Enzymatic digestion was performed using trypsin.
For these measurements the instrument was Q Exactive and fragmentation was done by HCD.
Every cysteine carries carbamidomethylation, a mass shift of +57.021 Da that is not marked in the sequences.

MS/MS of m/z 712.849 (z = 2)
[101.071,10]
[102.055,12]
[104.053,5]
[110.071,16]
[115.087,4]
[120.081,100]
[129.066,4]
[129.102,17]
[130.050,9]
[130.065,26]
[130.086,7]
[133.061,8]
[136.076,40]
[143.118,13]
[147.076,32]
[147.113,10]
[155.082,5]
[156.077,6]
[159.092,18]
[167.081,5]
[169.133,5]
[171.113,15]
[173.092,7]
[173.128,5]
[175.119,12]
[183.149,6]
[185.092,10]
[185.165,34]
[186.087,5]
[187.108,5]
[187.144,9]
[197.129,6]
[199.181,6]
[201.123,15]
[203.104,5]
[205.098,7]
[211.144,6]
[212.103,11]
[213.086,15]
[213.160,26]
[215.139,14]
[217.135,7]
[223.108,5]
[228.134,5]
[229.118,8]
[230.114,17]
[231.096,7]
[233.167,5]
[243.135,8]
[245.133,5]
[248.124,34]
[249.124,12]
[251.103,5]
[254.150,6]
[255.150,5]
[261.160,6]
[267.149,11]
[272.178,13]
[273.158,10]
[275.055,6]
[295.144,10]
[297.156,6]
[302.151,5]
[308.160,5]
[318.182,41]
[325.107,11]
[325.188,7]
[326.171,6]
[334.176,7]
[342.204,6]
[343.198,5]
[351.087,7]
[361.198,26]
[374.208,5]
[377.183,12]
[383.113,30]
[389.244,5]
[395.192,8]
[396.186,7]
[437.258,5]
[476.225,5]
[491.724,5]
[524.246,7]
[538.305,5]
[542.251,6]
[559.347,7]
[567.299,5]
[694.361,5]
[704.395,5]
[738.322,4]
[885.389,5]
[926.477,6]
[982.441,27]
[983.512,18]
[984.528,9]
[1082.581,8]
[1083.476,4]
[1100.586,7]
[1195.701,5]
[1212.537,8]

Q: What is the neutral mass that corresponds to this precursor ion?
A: The calculation (m/z − 1.00728) × 2 returns 1423.683 Da.

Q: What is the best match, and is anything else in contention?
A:
- VLETPFFDDWR (0.99)

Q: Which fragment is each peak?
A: y1 = 175.119; y2 = 361.198; y3 = 476.225; y5 = 738.322; y6 = 885.389; y7 = 982.441; y7(2+) = 491.724; y8(2+) = 542.251; y9 = 1212.537; b2 = 213.160; b3 = 342.204; a2 = 185.165; imm E = 102.055; imm F = 120.081; imm W = 159.092

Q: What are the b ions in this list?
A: b2 and b3.

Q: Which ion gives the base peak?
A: The m/z 120.081 peak is imm F, meaning the immonium ion of phenylalanine.

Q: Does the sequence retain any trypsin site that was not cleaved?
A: It has none.